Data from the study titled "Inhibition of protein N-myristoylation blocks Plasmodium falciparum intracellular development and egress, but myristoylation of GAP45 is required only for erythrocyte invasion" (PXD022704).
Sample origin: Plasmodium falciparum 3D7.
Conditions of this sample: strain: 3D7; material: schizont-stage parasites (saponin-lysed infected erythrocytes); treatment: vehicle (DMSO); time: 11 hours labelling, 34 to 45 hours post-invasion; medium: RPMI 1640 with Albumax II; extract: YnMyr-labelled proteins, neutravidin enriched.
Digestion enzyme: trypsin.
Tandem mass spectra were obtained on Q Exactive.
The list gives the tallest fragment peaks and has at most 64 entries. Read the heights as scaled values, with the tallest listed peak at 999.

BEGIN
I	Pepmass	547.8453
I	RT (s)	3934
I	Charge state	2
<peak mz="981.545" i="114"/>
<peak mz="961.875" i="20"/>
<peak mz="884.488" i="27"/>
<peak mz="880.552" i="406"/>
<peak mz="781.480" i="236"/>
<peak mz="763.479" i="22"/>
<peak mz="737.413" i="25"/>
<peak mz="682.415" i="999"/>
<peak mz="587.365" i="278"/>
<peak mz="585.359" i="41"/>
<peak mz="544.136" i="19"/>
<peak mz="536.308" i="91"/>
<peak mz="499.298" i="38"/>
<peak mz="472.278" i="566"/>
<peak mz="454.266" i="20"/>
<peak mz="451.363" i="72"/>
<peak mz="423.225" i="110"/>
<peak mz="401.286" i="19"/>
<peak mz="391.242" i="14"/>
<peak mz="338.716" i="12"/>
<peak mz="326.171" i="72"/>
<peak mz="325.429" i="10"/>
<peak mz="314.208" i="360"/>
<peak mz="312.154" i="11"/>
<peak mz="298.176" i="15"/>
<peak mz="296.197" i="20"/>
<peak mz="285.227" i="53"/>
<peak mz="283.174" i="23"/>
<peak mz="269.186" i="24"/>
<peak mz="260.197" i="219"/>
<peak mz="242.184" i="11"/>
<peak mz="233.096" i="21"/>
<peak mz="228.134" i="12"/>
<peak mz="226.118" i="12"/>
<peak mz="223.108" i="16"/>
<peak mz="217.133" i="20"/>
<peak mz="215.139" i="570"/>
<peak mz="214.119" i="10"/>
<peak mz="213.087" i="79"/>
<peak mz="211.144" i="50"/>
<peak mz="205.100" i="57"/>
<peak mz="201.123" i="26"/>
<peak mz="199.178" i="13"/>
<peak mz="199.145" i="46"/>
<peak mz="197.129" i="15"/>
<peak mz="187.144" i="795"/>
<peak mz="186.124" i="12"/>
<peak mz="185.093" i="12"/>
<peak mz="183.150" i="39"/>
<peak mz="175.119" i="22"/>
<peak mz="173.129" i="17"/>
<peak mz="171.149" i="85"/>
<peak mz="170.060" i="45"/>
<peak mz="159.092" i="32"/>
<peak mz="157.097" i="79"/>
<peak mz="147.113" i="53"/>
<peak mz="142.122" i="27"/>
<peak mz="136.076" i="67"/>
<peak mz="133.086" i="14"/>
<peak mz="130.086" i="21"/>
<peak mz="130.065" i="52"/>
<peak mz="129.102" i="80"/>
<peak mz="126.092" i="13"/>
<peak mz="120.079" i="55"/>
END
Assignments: 147.113 y1 +K; 260.197 y2 +I; 472.278 y4 +PD; 585.359 y5 +L; 682.415 y6 +P; 781.480 y7 +V; 391.242 y7^2; 880.552 y8 +V; 215.139 b2 +TI; 314.208 b3 +V; 129.102 y1-H2O; 130.086 y1-NH3; 242.184 y2-H2O; 454.266 y4-H2O; 763.479 y7-H2O; 197.129 b2-H2O; 296.197 b3-H2O; 187.144 a2; 171.149 internal-VV-CO; 183.150 internal-PL-CO; 185.093 internal-PD-CO; 199.145 internal-VV; 211.144 internal-PL; 213.087 internal-PD; 326.171 internal-LPD; 423.225 internal-PLPD; 536.308 internal-PLPDI
Shortlist: {"TIVVPLPDIK": "99%"}
Calculated mass: 1093.6747 Da | Error: +1.2 ppm | Intensity explained: 78% | Bond coverage: 7 of 9 | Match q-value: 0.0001 | From protein: ATP-dependent zinc metalloprotease FTSH, putative (PF3D7_1464900, Q8IKI9) | Species: Plasmodium falciparum | Precursor neutral mass: 1093.676 Da | Order not fixed by the main ion series: T1-I2, P7-D8